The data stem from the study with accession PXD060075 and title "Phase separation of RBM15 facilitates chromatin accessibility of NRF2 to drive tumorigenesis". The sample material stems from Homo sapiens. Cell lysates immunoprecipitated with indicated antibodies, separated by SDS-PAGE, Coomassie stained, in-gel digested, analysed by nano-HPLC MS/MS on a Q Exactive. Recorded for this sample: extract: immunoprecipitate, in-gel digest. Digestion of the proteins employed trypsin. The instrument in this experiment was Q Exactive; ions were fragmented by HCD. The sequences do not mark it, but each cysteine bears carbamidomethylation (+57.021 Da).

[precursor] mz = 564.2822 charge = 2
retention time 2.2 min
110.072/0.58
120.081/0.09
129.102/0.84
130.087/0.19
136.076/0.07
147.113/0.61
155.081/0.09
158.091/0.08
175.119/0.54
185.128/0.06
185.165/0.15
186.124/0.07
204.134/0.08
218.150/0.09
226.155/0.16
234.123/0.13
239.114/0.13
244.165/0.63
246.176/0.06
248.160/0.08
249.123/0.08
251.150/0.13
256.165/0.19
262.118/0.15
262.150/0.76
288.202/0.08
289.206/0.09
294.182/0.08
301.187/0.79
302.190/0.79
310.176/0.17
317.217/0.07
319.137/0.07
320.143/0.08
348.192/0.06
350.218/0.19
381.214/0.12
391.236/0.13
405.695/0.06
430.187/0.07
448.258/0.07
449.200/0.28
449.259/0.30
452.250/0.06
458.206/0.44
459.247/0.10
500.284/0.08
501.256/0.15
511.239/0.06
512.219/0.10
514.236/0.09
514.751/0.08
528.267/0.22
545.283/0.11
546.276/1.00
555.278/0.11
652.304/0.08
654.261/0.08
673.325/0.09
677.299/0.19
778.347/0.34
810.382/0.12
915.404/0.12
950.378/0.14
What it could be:
1) VLHTYHDSR | 99%
Precursor mass error: -1.9 ppm
Cleavages seen: 7 of 8
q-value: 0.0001
Protein: Septin-6 (SEPTIN6, Q14141)
Organism: Homo sapiens
Precursor neutral mass: 1126.550 Da
Residues whose order the peaks leave open: H6-D7
Interpreted peaks: 175.119 y(1), 262.150 y(2), 514.236 y(4), 677.299 y(5), 778.347 y(6), 915.404 y(7), 458.206 y(7)(2+), 514.751 y(8)(2+), 350.218 b(3), 158.091 y(1)-NH3, 449.200 y(7)-H2O(2+), 185.165 a(2), 555.278 precursor-H2O(2+), 110.072 Imm-H, 136.076 Imm-Y